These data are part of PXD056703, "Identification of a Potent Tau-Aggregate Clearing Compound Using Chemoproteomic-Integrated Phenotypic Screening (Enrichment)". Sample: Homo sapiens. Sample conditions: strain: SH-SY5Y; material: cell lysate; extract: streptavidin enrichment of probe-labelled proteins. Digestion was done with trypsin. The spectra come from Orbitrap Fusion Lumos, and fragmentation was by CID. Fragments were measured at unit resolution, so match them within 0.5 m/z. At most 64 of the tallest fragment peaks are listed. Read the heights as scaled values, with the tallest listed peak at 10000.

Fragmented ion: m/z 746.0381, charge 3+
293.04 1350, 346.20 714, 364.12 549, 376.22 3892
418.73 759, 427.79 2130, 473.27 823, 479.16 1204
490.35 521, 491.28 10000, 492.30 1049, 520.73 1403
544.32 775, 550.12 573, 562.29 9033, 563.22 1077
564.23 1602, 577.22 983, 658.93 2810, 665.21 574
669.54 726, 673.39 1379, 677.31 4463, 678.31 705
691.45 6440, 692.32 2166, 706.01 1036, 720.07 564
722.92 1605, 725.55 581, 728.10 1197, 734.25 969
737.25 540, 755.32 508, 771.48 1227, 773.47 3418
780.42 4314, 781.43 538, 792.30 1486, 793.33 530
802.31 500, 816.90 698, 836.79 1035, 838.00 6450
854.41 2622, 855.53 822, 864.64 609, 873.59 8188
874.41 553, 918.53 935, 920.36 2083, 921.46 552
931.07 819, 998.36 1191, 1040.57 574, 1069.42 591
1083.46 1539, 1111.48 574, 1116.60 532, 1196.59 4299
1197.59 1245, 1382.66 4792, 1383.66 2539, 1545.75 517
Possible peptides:
1. ITDAYLDQYLWYEADK(+229.16) (confidence 99%)
Calculated mass: 2235.0939 Da
Precursor mass error: -0.6 ppm
Bond coverage: 12 of 15
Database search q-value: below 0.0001
Residues whose order the peaks leave open: I1-A4
Fragment assignments:
| m/z | ion |
|---|---|
| 346.20 | y4^2 |
| 376.22 | y1 |
| 427.79 | y5^2 |
| 473.27 | y2-18 |
| 491.28 | y2 |
| 492.30 | y2 iso1 |
| 520.73 | y6^2 |
| 544.32 | y3-18 |
| 562.29 | y3 |
| 563.22 | y3 iso1 |
| 564.23 | b5 |
| 577.22 | y7^2 |
| 658.93 | y8^2 |
| 673.39 | y4-18 |
| 677.31 | b6 |
| 678.31 | b6 iso1 |
| 691.45 | y4 |
| 692.32 | y4 iso1 |
| 722.92 | y9^2 |
| 771.48 | y10-18^2 |
| 773.47 | b12^2 |
| 780.42 | y10^2 |
| 792.30 | b7 |
| 793.33 | b7 iso1 |
| 836.79 | y11^2 |
| 838.00 | b13^2 |
| 854.41 | y5 |
| 855.53 | y5 iso1 |
| 873.59 | b14^2 |
| 918.53 | y12^2 |
| 920.36 | b8 |
| 921.46 | b8 iso1 |
| 931.07 | b15^2 |
| 1040.57 | y6 |
| 1083.46 | b9 |
| 1196.59 | b10 |
| 1197.59 | b10 iso1 |
| 1382.66 | b11 |
| 1383.66 | b11 iso1 |
| 1545.75 | b12 |